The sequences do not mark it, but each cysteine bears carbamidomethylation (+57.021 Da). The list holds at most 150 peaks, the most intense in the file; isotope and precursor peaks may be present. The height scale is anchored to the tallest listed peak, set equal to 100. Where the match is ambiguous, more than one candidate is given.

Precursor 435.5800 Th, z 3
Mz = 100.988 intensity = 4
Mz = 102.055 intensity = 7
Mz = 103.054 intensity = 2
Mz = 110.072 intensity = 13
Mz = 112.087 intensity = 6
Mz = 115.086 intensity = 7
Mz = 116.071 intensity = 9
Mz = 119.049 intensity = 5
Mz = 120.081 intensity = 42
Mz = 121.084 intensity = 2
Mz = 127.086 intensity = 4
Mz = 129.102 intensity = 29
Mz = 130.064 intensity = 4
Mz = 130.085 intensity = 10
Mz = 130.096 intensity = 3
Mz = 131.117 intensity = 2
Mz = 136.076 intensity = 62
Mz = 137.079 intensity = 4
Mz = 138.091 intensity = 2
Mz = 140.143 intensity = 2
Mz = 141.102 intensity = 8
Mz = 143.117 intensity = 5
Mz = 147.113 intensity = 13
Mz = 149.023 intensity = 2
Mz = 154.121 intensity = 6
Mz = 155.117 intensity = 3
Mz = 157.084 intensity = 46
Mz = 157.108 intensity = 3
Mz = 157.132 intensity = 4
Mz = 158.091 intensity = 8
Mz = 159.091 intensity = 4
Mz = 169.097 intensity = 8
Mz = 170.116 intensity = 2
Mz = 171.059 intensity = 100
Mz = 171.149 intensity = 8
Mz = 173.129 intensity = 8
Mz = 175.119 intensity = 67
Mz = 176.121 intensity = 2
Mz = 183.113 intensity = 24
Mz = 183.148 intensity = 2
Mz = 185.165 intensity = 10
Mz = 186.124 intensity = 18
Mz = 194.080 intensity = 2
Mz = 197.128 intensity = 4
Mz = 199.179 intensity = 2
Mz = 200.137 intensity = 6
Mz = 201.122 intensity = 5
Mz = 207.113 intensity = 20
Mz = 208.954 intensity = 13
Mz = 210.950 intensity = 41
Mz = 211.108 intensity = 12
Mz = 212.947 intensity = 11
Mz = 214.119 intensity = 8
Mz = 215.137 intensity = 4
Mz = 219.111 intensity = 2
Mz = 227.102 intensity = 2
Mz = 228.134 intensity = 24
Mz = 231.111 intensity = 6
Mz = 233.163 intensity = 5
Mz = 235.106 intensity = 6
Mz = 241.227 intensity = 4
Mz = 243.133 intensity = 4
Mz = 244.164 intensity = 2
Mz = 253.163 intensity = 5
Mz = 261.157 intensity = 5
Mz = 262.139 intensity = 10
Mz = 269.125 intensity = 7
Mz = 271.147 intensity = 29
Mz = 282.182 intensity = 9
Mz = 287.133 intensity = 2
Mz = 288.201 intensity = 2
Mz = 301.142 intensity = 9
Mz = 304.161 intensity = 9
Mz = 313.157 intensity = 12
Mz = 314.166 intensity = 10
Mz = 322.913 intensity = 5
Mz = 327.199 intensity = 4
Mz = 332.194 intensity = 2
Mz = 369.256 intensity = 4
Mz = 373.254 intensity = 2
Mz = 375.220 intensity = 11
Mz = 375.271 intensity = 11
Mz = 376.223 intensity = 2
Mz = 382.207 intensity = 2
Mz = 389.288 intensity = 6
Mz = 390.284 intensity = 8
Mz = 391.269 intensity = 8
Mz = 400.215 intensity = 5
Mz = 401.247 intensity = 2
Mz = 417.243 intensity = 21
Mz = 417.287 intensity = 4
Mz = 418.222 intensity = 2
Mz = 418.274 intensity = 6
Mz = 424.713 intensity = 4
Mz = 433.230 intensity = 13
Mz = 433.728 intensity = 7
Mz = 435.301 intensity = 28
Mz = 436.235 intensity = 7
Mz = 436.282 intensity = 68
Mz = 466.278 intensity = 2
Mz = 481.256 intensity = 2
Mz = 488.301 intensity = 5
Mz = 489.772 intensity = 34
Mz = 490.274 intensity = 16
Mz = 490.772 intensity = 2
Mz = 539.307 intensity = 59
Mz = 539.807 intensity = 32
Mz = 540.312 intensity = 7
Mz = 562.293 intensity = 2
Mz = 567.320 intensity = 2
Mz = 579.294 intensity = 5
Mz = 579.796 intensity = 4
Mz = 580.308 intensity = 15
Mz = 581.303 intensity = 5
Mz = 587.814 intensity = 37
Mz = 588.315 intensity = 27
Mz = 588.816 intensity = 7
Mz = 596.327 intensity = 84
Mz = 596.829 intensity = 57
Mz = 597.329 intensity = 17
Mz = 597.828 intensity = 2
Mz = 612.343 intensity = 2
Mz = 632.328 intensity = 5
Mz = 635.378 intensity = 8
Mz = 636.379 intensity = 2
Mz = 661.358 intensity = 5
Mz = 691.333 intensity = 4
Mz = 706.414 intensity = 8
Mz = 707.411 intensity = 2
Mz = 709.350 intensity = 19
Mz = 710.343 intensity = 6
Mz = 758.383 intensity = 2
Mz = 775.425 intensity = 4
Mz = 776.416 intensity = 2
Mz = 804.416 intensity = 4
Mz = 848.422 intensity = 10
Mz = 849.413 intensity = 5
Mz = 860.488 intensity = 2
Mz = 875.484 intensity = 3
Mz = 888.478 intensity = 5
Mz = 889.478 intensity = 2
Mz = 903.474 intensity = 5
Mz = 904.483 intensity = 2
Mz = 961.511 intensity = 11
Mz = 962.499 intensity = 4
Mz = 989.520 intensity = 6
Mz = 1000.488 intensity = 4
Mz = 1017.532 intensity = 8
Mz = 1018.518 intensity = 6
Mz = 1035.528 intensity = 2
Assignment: LNVLREYLER
Est. probability: 90%
Calculated monoisotopic mass: 1303.7248 Da | Residues whose order the peaks leave open: none
Identified fragments: 175.119 y1, 304.161 y2, 417.243 y3, 580.308 y4, 709.350 y5, 433.230 y6++, 489.772 y7++, 539.307 y8++, 596.327 y9++, 228.134 b2, 327.199 b3, 157.108 y1-H2O, 158.091 y1-NH3, 287.133 y2-NH3, 400.215 y3-NH3, 562.293 y4-H2O, 691.333 y5-H2O, 848.422 y6-NH3, 424.713 y6-NH3++, 961.511 y7-NH3, 481.256 y7-NH3++, 587.814 y9-NH3++, 211.108 b2-NH3, 200.137 a2, 102.055 imm E, 112.087 imm R-NH3, 136.076 imm Y, 137.079 imm Y 13C, 176.121 y1 13C, 433.728 y6++ 13C, 490.274 y7++ 13C, 490.772 y7++ 13C2, 539.807 y8++ 13C, 540.312 y8++ 13C2, 588.315 y9-NH3++ 13C, 588.816 y9-NH3++ 13C2, 596.829 y9++ 13C, 597.329 y9++ 13C2, 597.828 y9++ 13C3

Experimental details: Species: Homo sapiens. The sample: material: peripheral blood mononuclear cells; treatment: inflammatory stimulation plus dexamethasone; extract: nuclear proteins; method: Q Exactive LC-MS/MS. Digestion of the proteins employed trypsin. Dissociation method: HCD.